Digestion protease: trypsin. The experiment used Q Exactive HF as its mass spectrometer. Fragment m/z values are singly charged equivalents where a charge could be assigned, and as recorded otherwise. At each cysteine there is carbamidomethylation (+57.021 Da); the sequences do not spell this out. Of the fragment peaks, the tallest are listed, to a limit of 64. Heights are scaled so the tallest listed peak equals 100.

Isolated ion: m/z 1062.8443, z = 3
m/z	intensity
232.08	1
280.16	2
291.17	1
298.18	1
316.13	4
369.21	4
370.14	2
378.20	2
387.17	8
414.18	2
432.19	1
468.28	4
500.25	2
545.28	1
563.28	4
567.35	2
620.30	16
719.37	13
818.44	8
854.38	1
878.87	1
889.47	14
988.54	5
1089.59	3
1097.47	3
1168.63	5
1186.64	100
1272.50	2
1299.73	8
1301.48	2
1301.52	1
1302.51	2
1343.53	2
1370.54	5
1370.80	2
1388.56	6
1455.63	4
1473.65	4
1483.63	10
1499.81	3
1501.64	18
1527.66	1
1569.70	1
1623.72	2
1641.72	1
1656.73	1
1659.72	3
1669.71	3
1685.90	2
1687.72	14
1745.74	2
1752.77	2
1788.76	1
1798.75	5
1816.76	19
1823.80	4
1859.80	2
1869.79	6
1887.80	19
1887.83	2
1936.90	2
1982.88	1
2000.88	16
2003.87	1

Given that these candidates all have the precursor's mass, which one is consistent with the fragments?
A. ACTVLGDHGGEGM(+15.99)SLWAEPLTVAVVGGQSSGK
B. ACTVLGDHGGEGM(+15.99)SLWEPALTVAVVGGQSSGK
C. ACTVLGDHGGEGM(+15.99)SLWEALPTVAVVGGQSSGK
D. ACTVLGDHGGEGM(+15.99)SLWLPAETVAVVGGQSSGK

Best fit: C
Matched b and y fragment ions: 22 for A, 21 for B, 25 for C and 20 for D.

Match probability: 99%
Identified fragments: 291.17 -> y3 | 378.20 -> y4 | 563.28 -> y6 | 620.30 -> y7 | 719.37 -> y8 | 818.44 -> y9 | 889.47 -> y10 | 988.54 -> y11 | 1089.59 -> y12 | 1186.64 -> y13 | 1299.73 -> y14 | 1499.81 -> y16 | 1685.90 -> y17 | 232.08 -> b2 | 432.19 -> b4 | 545.28 -> b5 | 854.38 -> b8 | 1097.47 -> b11 | 1301.52 -> b13 | 1388.56 -> b14 | 1501.64 -> b15 | 1687.72 -> b16 | 1816.76 -> b17 | 1887.80 -> b18 | 2000.88 -> b19 | 1168.63 -> y13-H2O | 414.18 -> b4-H2O | 1370.54 -> b14-H2O | 1483.63 -> b15-H2O | 1623.72 -> b16-CH4SO | 1669.71 -> b16-H2O | 1752.77 -> b17-CH4SO | 1798.75 -> b17-H2O | 1823.80 -> b18-CH4SO | 1869.79 -> b18-H2O | 1936.90 -> b19-CH4SO | 1982.88 -> b19-H2O | 1473.65 -> a15 | 1659.72 -> a16 | 1788.76 -> a17 | 1859.80 -> a18 | 280.16 -> internal PTV-H2O | 298.18 -> internal PTV | 316.13 -> internal WE | 369.21 -> internal PTVA | 387.17 -> internal WEA | 468.28 -> internal PTVAV | 500.25 -> internal LWEA | 567.35 -> internal PTVAVV